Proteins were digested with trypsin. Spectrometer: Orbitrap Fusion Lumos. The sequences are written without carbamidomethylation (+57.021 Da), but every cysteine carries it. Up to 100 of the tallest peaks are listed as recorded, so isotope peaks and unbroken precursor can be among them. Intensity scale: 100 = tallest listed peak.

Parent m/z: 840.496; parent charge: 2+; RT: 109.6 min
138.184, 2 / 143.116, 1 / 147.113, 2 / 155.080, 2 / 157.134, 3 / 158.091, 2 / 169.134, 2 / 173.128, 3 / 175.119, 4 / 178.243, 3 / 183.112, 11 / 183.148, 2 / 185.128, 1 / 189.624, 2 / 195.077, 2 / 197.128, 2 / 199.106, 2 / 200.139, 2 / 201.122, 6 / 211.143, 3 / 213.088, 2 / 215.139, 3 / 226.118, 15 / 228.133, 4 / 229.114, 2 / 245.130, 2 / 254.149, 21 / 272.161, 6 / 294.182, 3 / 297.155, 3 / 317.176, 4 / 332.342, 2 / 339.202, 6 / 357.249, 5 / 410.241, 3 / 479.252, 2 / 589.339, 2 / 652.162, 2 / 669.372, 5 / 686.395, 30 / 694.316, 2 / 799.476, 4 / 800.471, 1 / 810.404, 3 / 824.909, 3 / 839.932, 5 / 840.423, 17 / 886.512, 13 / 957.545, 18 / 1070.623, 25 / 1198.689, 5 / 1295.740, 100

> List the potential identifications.
- LSAIPQLASLPGPLFR	99%

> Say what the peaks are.
1295.740: y12; 686.395: y6; 1070.623: y10; 254.149: b3-H2O; 957.545: y9; 226.118: internal PQ; 886.512: y8; 183.112: b2-H2O; 272.161: b3; 201.122: b2; 339.202: internal IPQ; 669.372: y6-NH3; 1198.689: y11; 175.119: y1; 799.476: y7; 211.143: internal IP; 157.134: internal AI-CO; 173.128: a2; 589.339: y5; 183.148: internal IP-CO; 158.091: y1-NH3; 155.080: internal PG; 185.128: internal AI